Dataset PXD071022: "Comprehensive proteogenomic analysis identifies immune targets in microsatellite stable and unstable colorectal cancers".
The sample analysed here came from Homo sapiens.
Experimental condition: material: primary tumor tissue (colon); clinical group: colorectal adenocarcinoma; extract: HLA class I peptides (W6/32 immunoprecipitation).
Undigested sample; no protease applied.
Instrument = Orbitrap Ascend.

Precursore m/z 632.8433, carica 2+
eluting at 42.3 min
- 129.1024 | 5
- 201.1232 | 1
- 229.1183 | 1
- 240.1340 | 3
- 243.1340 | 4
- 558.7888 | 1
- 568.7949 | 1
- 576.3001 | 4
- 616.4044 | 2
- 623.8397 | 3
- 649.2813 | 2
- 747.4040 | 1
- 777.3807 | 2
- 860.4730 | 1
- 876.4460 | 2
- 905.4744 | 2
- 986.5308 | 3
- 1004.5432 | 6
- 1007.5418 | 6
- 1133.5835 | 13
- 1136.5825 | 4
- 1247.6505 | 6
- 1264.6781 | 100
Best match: KEFEDKKVEL - high
Mods: none | Error: +0.8 ppm | Intensity explained: 88% | Source protein: Sin3 histone deacetylase corepressor complex component SDS3 (SUDS3, Q9H7L9) | Residues: 137-146 | Species: Homo sapiens
Identified fragments: 240.1340: b2-H2O, 243.1340: y2-H2O, 558.7888: b9-NH3^2+, 568.7949: y9^2+, 616.4044: y5, 623.8397: parent-H2O^2+, 649.2813: b5, 777.3807: b6, 860.4730: y7, 905.4744: b7, 986.5308: b8-H2O, 1004.5432: b8, 1007.5418: y8, 1133.5835: b9, 1136.5825: y9, 1264.6781: parent